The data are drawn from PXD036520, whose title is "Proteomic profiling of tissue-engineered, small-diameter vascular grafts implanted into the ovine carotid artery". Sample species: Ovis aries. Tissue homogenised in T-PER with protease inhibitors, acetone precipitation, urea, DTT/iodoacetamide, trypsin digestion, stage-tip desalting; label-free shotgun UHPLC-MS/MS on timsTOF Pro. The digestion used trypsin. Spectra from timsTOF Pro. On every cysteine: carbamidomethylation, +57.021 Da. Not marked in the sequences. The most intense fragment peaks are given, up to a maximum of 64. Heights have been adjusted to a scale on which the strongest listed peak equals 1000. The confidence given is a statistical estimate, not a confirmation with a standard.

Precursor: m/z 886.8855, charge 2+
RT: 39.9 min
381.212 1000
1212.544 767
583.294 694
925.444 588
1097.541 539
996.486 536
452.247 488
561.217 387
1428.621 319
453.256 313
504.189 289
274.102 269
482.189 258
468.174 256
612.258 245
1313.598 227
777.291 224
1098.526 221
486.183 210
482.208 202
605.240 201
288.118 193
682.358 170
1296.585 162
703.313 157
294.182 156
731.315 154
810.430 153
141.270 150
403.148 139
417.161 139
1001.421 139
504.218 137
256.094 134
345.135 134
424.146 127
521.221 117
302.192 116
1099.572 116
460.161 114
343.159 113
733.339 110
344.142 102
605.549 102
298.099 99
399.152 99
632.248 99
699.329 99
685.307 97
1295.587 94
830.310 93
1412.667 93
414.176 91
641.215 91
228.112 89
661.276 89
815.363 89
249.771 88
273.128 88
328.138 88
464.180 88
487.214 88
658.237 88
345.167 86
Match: (carb)-ETADTDTADQVMASFK (fairly confident)
Modified residues: carbamylation on the N-terminus | Elemental formula: C72H113N19O31S | Monoisotopic mass: 1771.7571 Da | Error: -0.3 ppm | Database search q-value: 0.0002 | Neutral mass: 1771.756 Da
Marked peaks: 294.182 = y2 +FK, 381.212 = y3 +S, 452.247 = y4 +A, 583.294 = y5 +M, 682.358 = y6 +V, 810.430 = y7 +Q, 925.444 = y8 +D, 996.486 = y9 +A, 1097.541 = y10 +T, 1212.544 = y11 +D, 1313.598 = y12 +T, 1428.621 = y13 +D, 274.102 = b2 +(carb)-ET, 345.135 = b3 +A, 460.161 = b4 +D, 561.217 = b5 +T, 777.291 = b7 +DT, 1295.587 = y12-H2O, 1296.585 = y12-NH3, 256.094 = b2-H2O, 658.237 = b6-H2O, 830.310 = b8-H2O, 288.118 = int TAD, 343.159 = int DQV, 403.148 = int ADTD